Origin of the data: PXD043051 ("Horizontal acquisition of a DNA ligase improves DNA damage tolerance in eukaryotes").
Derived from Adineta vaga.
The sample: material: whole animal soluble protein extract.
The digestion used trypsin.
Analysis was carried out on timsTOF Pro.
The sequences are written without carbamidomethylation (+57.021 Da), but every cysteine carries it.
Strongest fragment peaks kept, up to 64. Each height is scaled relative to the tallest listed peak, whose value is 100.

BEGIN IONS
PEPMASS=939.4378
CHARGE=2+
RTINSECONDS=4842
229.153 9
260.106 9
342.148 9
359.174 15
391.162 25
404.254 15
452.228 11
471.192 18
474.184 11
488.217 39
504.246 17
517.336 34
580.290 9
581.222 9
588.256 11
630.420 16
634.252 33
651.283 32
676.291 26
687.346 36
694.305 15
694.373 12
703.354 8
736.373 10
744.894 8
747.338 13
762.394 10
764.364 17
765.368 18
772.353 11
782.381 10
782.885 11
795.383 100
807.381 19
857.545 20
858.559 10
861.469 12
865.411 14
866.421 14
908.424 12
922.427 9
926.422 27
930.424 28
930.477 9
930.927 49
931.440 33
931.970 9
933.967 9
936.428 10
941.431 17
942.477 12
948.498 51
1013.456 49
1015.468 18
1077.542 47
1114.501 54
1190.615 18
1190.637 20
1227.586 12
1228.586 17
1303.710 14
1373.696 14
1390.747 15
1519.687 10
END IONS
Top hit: QMVEYLTSMPTMFSGR, 99%
Modified residues: none; Elemental formula: C81H128N20O25S3; Monoisotopic mass: 1876.8522 Da; Explained intensity: 45%; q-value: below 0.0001; Observed mass: 1876.861 Da; Order not fixed by the main ion series: Q1-M2, P10-R16
Annotated peaks:
- 795.383: y7
- 1114.501: y10
- 930.927: precursor-NH3^2
- 1013.456: y9
- 488.217: b4
- 634.252: b5-NH3
- 651.283: b5
- 930.424: precursor-H2O^2
- 926.422: y8
- 471.192: b4-NH3
- 764.364: b6
- 1228.586: y11 isotope
- 359.174: b3
- 866.421: b7 isotope
- 865.411: b7
- 747.338: b6-NH3
- 1227.586: y11
- 1519.687: y13
- 736.373: a6
- 342.148: b3-NH3
- 260.106: b2